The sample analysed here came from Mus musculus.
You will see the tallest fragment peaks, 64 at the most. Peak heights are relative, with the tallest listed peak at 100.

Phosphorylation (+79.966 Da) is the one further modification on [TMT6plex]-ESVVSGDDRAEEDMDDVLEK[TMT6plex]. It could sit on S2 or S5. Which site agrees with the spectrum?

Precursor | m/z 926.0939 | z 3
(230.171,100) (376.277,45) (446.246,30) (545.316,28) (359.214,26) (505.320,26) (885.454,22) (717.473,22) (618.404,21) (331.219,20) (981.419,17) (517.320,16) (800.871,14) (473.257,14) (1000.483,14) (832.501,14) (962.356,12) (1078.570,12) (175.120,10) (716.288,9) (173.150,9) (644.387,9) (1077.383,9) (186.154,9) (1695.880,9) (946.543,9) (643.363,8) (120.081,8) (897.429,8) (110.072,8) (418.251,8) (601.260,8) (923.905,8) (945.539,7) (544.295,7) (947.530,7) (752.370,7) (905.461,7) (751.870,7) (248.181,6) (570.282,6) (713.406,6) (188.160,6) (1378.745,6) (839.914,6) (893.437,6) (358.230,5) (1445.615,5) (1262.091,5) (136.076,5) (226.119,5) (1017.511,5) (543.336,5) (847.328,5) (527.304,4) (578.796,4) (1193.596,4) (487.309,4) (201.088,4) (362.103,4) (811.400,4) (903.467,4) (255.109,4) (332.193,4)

ion(s): b2 at 446.246, b3 at 545.316 and b4 at 644.387 | fits: S5 | does not fit: S2. The modification is on S5: [TMT6plex]-ESVVS[Phospho]GDDRAEEDMDDVLEK[TMT6plex].

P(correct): 99%
Matched peaks:
int AE: 201.088
cleaved tag: 230.171
a1: 331.219
b1: 359.214
int DMD: 362.103
y1: 376.277
a2: 418.251
b2: 446.246
y2-H2O: 487.309
y2: 505.320
a3: 517.320
b3-H2O: 527.304
b3: 545.316
b9-H3PO4^2+: 578.796
y3: 618.404
b4: 644.387
b5-H3PO4: 713.406
y4: 717.473
b13-H3PO4^2+: 800.871
y5: 832.501
y12^2+: 839.914
b7-H3PO4: 885.454
precursor-H3PO4^3+: 893.437
y13^2+: 897.429
b15-H3PO4^2+: 923.905
y6: 947.530
b16-H3PO4^2+: 981.419
b8-H3PO4: 1000.483
y7: 1078.570
y8: 1193.596